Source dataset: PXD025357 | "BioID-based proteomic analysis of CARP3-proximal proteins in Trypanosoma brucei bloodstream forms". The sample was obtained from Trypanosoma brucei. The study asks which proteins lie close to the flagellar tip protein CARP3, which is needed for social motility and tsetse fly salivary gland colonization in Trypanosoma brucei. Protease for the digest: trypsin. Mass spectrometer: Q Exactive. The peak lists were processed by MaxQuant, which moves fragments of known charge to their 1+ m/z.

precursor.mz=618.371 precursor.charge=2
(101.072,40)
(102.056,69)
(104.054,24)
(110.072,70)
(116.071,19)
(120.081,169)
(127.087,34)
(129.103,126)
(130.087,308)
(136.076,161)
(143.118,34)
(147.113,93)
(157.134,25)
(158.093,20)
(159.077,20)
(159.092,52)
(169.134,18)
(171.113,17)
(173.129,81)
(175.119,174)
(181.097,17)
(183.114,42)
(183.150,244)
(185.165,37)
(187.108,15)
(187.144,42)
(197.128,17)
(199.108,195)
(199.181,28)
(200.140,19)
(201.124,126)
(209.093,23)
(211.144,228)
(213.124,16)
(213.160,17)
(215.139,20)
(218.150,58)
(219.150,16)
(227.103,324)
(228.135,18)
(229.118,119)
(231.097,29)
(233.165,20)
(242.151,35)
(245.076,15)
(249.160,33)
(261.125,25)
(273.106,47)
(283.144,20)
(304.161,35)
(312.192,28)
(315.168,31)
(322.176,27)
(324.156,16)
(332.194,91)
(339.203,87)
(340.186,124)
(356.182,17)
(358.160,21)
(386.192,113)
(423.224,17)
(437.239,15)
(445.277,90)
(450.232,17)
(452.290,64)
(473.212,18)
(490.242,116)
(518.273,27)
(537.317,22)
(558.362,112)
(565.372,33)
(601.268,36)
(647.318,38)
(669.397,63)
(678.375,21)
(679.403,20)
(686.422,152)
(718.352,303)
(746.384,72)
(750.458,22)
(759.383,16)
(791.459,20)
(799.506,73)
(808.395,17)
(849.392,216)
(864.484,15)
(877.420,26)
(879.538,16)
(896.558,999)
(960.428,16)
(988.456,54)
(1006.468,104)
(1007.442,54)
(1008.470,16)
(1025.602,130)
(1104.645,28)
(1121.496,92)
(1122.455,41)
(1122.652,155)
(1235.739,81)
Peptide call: LPEPIQLLNAK, secure, 99%
PTMs: none; Calculated mass: 1234.7285 Da; Share of listed intensity explained: 58%; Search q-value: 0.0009; Source protein: Bifunctional ligase/repressor BirA (birA, P06709); Position in protein: 60-70; Measured neutral mass: 1234.727 Da; Cleavage: one end was not made by the enzyme; Order taken from the database: none
Peak labels: 896.558 (y8), 227.103 (internal-PE), 130.087 (y1-NH3), 183.150 (a2), 211.144 (b2), 199.108 (internal-PE-CO), 1122.652 (y10), 686.422 (y6), 1025.602 (y9), 201.124 (y2-NH3), 129.103 (y1-H2O), 340.186 (b3), 558.362 (y5), 147.113 (y1), 332.194 (y3), 445.277 (y4), 339.203 (internal-PIQ), 1235.739 (precursor), 799.506 (y7), 102.056 (immonium E), 452.290 (internal-PIQL), 669.397 (y6-NH3), 218.150 (y2), 101.072 (immonium Q), 242.151 (internal-IQ), 565.372 (internal-PIQLL), 315.168 (y3-NH3), 1104.645 (y10-H2O), 312.192 (a3), 322.176 (b3-H2O), 209.093 (internal-PE-H2O), 200.140 (y2-H2O), 228.135 (internal-LN), 879.538 (y8-NH3), 324.156 (internal-PEP), 437.239 (b4)